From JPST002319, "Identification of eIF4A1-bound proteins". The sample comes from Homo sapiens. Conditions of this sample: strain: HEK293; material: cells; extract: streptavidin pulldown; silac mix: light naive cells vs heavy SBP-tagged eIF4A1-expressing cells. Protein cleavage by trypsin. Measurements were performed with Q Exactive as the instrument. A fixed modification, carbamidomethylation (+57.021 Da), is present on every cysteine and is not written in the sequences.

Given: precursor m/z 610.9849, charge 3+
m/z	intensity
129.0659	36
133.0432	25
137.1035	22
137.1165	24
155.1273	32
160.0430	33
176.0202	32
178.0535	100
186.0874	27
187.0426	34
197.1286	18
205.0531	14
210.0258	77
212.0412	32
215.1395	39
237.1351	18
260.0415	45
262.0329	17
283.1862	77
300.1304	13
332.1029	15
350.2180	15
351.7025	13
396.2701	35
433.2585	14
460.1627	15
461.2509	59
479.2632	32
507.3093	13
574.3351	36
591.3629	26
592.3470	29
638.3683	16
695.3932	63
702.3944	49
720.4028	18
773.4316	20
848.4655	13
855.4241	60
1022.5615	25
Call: EIVHIQAGQCGNQIGAK[+8.0142] (prob. 50%); or EIVHLQAGQCGNQIGAK[+8.0142] (prob. 50%)
The I/L forms fit the peaks equally well.
Measured neutral mass: 1829.933 Da
Ion assignments, taking the likeliest candidate:
129.0659 → int. AG
133.0432 → imm(C(cam))
137.1165 → y1-H2O
155.1273 → y1
186.0874 → int. GQ
215.1395 → a2
237.1351 → int. VH
283.1862 → y3
300.1304 → int. GNQ
332.1029 → int. CGN
350.2180 → int. IVH
351.7025 → b6-H2O 2+
396.2701 → y4
460.1627 → int. QCGN
461.2509 → b4-H2O
479.2632 → b4
574.3351 → b5-H2O
592.3470 → b5
638.3683 → y6
695.3932 → y7
702.3944 → b6-H2O
720.4028 → b6
773.4316 → b7-H2O
848.4655 → b8
855.4241 → y8